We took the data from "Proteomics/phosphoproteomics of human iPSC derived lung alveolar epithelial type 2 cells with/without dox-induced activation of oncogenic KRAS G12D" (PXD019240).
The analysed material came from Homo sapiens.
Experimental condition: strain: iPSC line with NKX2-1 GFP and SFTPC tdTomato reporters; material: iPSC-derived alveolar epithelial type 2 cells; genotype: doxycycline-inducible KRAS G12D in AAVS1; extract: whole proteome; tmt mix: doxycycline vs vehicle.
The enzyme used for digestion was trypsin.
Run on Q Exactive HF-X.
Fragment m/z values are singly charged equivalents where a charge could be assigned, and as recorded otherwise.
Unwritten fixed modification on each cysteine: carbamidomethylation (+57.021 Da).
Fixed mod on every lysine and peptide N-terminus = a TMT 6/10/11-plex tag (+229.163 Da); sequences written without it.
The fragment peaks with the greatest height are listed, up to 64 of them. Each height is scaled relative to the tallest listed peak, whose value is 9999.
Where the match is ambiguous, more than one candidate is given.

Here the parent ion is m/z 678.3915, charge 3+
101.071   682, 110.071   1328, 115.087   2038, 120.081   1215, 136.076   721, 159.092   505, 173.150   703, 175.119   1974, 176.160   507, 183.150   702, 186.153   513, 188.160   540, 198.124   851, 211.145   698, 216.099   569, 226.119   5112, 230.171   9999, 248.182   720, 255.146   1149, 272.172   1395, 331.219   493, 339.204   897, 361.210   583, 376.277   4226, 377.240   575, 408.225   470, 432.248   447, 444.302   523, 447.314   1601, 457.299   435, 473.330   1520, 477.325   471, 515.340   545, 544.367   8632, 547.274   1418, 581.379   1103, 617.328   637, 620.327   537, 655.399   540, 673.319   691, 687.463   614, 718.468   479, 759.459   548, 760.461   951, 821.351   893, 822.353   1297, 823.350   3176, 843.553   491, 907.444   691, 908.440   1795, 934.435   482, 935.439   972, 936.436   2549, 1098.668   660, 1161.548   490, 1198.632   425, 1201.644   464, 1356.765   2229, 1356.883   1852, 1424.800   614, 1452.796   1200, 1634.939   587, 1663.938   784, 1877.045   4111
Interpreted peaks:
m/z 175.12: y1 +R
m/z 272.17: y2 +P
m/z 581.38: y5 +PLV
m/z 1098.67: y7 +CK
m/z 377.24: b1 +F
m/z 620.33: b3 +NE
m/z 1452.80: b8
m/z 255.15: y2-17
m/z 1424.80: a8
m/z 120.08: immonium F
m/z 230.17: whole tag
Best match: FNETTLCKPLVPR
Certainty: probable
Modified residues: only the fixed ones; Molecular formula: C86[13C]8H155N21[15N]2O24S; Monoisotopic mass: 2032.1545 Da; Mass error: -0.9 ppm; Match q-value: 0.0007; Protein: Inositol hexakisphosphate kinase 2 (IP6K2, Q9UHH9); Species: Homo sapiens; Neutral mass: 2032.153 Da; Order not shown by the fragments: N2-E3, T4-L6, C7-K8, P9-V11